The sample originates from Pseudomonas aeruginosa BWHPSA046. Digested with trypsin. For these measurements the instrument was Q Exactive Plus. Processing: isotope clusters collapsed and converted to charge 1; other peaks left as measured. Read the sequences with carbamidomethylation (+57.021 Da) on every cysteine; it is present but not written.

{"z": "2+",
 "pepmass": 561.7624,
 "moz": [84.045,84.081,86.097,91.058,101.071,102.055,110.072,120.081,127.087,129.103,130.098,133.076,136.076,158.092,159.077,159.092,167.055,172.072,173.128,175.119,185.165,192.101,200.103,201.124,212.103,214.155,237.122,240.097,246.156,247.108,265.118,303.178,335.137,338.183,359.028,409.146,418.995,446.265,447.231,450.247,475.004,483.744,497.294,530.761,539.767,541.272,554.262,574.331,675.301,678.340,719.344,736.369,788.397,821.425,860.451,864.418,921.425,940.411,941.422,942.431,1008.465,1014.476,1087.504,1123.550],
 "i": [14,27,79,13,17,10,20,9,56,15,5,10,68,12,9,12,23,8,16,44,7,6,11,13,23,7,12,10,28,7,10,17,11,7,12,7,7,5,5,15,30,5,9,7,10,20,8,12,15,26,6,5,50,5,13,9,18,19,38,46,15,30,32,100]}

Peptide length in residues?
9 amino acid residues.

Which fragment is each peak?
ion	m/z
y1 +R	175.119
y2 +Q	303.178
y5 +DEQ	675.301
y6 +L	788.397
y8 +GY	1008.465
b2 +NG	172.072
b3 +Y	335.137
y1-NH3	158.092
immonium E-H2O	84.045
immonium L/I	86.097
immonium Q	101.071
immonium E	102.055
immonium Y	136.076

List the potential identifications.
NGYLDEQQR (confident, 99%)

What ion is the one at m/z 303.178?
The peak at m/z 303.178 belongs to y2, i.e. the last 2 residues (QR), charge 1+.